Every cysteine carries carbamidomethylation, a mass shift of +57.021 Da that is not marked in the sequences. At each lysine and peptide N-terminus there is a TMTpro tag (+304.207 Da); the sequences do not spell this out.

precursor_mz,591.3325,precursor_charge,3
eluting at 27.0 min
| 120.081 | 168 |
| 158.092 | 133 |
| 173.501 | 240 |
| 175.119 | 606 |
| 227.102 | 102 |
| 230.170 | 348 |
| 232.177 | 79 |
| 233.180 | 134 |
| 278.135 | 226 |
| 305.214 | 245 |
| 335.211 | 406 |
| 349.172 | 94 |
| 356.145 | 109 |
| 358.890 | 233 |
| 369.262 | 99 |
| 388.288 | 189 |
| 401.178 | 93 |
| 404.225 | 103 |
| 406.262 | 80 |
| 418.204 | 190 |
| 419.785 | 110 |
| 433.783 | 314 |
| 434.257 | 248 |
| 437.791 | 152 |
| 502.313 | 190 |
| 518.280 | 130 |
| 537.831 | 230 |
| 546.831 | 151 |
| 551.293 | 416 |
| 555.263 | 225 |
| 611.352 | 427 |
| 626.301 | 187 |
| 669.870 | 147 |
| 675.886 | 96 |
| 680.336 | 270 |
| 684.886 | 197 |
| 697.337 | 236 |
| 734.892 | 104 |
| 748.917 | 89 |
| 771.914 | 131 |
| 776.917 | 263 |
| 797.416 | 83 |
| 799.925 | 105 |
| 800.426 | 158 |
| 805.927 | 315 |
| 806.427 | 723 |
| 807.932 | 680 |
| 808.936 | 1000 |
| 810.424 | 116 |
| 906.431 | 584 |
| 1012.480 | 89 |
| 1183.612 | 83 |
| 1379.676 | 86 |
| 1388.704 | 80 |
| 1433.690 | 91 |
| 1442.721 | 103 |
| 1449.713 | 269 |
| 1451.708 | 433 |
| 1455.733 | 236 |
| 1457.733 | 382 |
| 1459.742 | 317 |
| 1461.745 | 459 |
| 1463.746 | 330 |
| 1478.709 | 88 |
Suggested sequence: EKPEEFQTR
P(correct): 99%
Monoisotopic mass: 1770.9761 Da | Mass error: -0.3 ppm | Matched intensity: 31% | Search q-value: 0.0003 | Protein match: Catenin alpha-2 (Ctnna2, A0ABK0LFY4) | Species: Rattus norvegicus | Residues whose order the peaks leave open: P3-E4
Fragment matches:
| 120.081 | 168 | (imm F)
| 158.092 | 133 | (y1-NH3)
| 173.501 | 240 | (?)
| 175.119 | 606 | (y1)
| 227.102 | 102 | (?)
| 230.170 | 348 | (?)
| 232.177 | 79 | (?)
| 233.180 | 134 | (?)
| 278.135 | 226 | (?)
| 305.214 | 245 | (whole tag)
| 335.211 | 406 | (?)
| 349.172 | 94 | (?)
| 356.145 | 109 | (int PEE)
| 358.890 | 233 | (?)
| 369.262 | 99 | (?)
| 388.288 | 189 | (?)
| 401.178 | 93 | (?)
| 404.225 | 103 | (y3)
| 406.262 | 80 | (a1)
| 418.204 | 190 | (?)
| 419.785 | 110 | (?)
| 433.783 | 314 | (b2++)
| 434.257 | 248 | (b1)
| 437.791 | 152 | (?)
| 502.313 | 190 | (?)
| 518.280 | 130 | (?)
| 537.831 | 230 | (b4-H2O++)
| 546.831 | 151 | (b4++)
| 551.293 | 416 | (y4)
| 555.263 | 225 | (?)
| 611.352 | 427 | (b5++)
| 626.301 | 187 | (?)
| 669.870 | 147 | (y8++)
| 675.886 | 96 | (b6-H2O++)
| 680.336 | 270 | (y5)
| 684.886 | 197 | (b6++)
| 697.337 | 236 | (?)
| 734.892 | 104 | (?)
| 748.917 | 89 | (b7++)
| 771.914 | 131 | (?)
| 776.917 | 263 | (?)
| 797.416 | 83 | (?)
| 799.925 | 105 | (?)
| 800.426 | 158 | (?)
| 805.927 | 315 | (?)
| 806.427 | 723 | (?)
| 807.932 | 680 | (?)
| 808.936 | 1000 | (?)
| 810.424 | 116 | (?)
| 906.431 | 584 | (y7)
| 1012.480 | 89 | (?)
| 1183.612 | 83 | (?)
| 1379.676 | 86 | (?)
| 1388.704 | 80 | (?)
| 1433.690 | 91 | (?)
| 1442.721 | 103 | (?)
| 1449.713 | 269 | (?)
| 1451.708 | 433 | (?)
| 1455.733 | 236 | (?)
| 1457.733 | 382 | (?)
| 1459.742 | 317 | (?)
| 1461.745 | 459 | (?)
| 1463.746 | 330 | (?)
| 1478.709 | 88 | (?)

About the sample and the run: Sample from Rattus norvegicus. Sample details: material: whole brain. The digesting enzyme was trypsin. How were the spectra acquired? On Orbitrap Fusion, using HCD.